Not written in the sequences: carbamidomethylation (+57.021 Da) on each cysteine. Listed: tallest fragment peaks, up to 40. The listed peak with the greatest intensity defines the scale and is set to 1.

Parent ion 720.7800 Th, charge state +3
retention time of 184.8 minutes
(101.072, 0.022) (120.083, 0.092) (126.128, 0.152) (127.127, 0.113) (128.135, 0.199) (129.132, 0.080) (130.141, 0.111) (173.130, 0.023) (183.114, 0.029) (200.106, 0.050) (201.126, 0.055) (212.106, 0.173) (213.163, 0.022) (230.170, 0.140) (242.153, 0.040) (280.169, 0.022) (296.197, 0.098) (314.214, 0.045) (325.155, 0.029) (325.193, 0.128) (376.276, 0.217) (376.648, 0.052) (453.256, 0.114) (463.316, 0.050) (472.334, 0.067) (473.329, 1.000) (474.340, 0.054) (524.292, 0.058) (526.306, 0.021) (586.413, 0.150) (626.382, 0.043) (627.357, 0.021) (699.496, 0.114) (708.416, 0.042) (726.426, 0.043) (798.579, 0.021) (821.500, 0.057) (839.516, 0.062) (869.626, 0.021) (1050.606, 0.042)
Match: VTIAQGGVLPNIQAVLLPKKT - uncertain, 60%
Neutral mass: 2159.318 Da
Matched peaks: 101.072 Q immonium, 173.130 a2, 183.114 b2-H2O, 201.126 b2, 296.197 b3-H2O, 627.357 b7, 708.416 b8-H2O, 726.426 b8, 821.500 b9-H2O, 1050.606 b11

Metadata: In terms of species, the sample is from Homo sapiens. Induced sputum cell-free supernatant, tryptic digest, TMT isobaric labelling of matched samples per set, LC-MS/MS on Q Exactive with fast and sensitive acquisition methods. Sample conditions: material: induced sputum supernatant. Peptide fragmentation: HCD.